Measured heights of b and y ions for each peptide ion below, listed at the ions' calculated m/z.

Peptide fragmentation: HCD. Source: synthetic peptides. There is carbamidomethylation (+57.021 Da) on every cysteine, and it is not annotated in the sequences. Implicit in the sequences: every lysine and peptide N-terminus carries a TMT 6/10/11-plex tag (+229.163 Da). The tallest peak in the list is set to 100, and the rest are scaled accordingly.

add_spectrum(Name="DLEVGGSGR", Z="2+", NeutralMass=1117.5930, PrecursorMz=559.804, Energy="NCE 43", ms2=[(175.119, 36, "y1"), (232.140, 7, "y2"), (319.172, 3, "y3"), (345.197, 70, "b1"), (376.194, 8, "y4"), (433.215, 22, "y5"), (458.281, 31, "b2"), (532.284, 50, "y6"), (587.324, 100, "b3"), (661.326, 14, "y7"), (686.392, 22, "b4"), (743.414, 18, "b5"), (774.410, 74, "y8"), (800.435, 20, "b6"), (887.467, 5, "b7")])

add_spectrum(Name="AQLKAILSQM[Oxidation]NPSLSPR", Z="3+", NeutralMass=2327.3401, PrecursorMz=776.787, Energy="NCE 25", ms2=[(272.172, 17, "y2"), (359.204, 17, "y3"), (450.308, 17, "b4 2+"), (485.826, 17, "b5 2+"), (542.368, 100, "b6 2+"), (598.910, 83, "b7 2+"), (642.426, 17, "b8 2+"), (656.373, 33, "y6"), (706.456, 33, "b9 2+"), (770.416, 67, "y7"), (779.973, 33, "b10 2+"), (836.995, 50, "b11 2+"), (985.579, 33, "b14 2+"), (1014.577, 17, "y16 2+"), (1029.095, 33, "b15 2+"), (1132.542, 33, "y10"), (1245.626, 33, "y11")])

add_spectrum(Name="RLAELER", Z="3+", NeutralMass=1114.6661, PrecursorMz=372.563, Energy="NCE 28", ms2=[(175.119, 78, "y1"), (193.639, 26, "b1 2+"), (209.126, 5, "y3 2+"), (250.181, 3, "b2 2+"), (273.648, 1, "y4 2+"), (285.700, 4, "b3 2+"), (304.162, 22, "y2"), (350.221, 59, "b4 2+"), (386.271, 4, "b1"), (406.763, 40, "b5 2+"), (417.246, 60, "y3"), (471.285, 100, "b6 2+"), (546.288, 32, "y4"), (617.325, 16, "y5"), (699.435, 2, "b4"), (730.409, 6, "y6"), (812.519, 2, "b5")])

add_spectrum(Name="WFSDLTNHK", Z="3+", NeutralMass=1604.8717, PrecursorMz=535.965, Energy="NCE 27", ms2=[(257.171, 67, "y2 2+"), (314.192, 50, "y3 2+"), (364.716, 33, "y4 2+"), (376.276, 67, "y1"), (421.258, 100, "y5 2+"), (513.335, 50, "y2"), (627.378, 17, "y3"), (765.377, 67, "b4"), (878.461, 17, "b5")])

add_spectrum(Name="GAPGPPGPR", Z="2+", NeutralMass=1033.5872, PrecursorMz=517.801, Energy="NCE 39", ms2=[(175.119, 17, "y1"), (262.153, 2, "y5 2+"), (272.172, 5, "y2"), (287.192, 18, "b1"), (329.193, 2, "y3"), (339.190, 2, "y7 2+"), (358.229, 41, "b2"), (426.246, 4, "y4"), (455.282, 3, "b3"), (512.303, 100, "b4"), (523.299, 9, "y5"), (580.320, 5, "y6"), (609.356, 6, "b5"), (677.373, 37, "y7"), (748.410, 7, "y8"), (763.430, 16, "b7")])

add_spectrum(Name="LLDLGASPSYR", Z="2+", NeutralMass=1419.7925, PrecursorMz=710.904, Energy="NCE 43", ms2=[(175.119, 63, "y1"), (338.182, 11, "y2"), (343.254, 70, "b1"), (456.338, 27, "b2"), (522.267, 24, "y4"), (571.365, 100, "b3"), (609.299, 8, "y5"), (680.336, 6, "y6"), (684.449, 19, "b4"), (737.358, 18, "y7"), (741.471, 47, "b5"), (812.508, 25, "b6"), (850.442, 90, "y8"), (899.540, 18, "b7"), (965.469, 18, "y9"), (1078.553, 19, "y10"), (1083.625, 3, "b9"), (1246.688, 8, "b10")])